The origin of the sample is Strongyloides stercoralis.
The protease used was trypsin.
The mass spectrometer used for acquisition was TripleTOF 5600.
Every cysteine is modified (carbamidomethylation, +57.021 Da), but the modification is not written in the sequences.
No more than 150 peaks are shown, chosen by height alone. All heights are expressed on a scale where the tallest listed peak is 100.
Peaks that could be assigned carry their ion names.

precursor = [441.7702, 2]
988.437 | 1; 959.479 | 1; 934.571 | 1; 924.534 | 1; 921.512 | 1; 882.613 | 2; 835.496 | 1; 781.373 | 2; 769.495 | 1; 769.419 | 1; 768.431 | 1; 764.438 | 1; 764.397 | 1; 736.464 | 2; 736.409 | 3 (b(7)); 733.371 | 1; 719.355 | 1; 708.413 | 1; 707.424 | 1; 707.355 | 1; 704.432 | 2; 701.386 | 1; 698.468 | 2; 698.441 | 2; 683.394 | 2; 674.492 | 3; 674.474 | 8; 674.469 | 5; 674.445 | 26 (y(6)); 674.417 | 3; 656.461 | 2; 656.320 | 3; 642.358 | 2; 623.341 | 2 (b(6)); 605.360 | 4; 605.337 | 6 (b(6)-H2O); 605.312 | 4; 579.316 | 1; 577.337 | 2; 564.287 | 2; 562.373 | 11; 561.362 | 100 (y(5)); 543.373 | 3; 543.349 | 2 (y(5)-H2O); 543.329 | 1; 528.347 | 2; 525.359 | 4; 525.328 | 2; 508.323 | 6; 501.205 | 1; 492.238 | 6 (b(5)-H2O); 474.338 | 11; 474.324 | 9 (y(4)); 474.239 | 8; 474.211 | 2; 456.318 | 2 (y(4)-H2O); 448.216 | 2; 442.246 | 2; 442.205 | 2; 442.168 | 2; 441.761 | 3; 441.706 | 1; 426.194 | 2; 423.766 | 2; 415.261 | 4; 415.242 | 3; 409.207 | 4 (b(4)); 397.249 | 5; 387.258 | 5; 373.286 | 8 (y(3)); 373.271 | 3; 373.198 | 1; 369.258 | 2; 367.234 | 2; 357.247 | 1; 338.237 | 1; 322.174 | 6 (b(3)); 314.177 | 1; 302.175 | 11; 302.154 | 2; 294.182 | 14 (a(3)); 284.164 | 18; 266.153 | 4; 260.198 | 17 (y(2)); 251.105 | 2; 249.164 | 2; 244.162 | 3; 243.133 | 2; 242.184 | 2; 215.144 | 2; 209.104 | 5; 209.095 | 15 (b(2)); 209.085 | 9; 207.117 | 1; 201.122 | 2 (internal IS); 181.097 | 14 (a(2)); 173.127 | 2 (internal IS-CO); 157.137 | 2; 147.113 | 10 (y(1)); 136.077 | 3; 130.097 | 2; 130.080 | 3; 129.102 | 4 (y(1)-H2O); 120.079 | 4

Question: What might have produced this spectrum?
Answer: [Gln->pyro-Glu]-QPISTIIK (secure)

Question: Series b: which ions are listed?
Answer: b2, b3, b4, b6 and b7.

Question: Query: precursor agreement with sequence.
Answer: The computed m/z is 441.7684; the error is therefore +4.1 ppm.

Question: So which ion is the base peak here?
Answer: m/z 561.362: y(5), the last 5 residues (STIIK), charge 1+.